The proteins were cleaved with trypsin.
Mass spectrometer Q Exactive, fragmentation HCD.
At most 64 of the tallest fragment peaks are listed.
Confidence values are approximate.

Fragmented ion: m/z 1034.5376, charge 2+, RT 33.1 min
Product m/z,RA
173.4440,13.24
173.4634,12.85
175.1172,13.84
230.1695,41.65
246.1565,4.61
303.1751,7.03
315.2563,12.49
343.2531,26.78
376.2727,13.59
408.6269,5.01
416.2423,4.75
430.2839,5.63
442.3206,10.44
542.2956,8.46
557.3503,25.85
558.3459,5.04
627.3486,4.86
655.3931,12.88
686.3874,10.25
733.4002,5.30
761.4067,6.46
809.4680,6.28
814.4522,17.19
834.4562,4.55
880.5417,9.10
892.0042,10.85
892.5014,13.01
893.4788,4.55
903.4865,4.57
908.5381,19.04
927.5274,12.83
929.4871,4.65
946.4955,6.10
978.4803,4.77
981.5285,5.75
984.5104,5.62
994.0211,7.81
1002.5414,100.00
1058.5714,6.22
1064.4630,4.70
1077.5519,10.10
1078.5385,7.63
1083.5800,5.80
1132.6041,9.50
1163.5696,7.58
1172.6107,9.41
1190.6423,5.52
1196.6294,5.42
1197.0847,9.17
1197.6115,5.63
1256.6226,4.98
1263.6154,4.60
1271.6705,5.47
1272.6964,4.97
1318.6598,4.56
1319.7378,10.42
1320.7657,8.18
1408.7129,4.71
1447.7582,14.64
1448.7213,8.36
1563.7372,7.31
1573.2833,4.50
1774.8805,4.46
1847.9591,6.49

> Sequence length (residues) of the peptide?
16 residues long.

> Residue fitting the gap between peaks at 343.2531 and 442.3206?
It works out to 99.0675, which fits valine (V) (residue mass 99.0684).

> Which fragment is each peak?
1002.5414 precursor-CH4SO++ | 230.1695 intact tag | 343.2531 b1 | 557.3503 b3 | 814.4522 b5 | 175.1172 y1 | 927.5274 b6 | 315.2563 a1 | 442.3206 b2 | 686.3874 b4 | 1077.5519 y10-CH4SO | 1172.6107 b8 | 1058.5714 b7 | 1271.6705 b9 | 733.4002 y7-CH4SO | 246.1565 y2

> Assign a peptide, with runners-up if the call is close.
[+229.1629]-LVDEQIMNVGFISM[+15.9949]AR (secure, 99%)

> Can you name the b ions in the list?
b1, b2, b3, b4, b5, b6, b7, b8 and b9.

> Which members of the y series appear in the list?
y1 and y2.

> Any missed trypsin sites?
The peptide contains none.

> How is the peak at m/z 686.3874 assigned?
m/z 686.3874: b4, the first 4 residues (LVDE), charge 1+.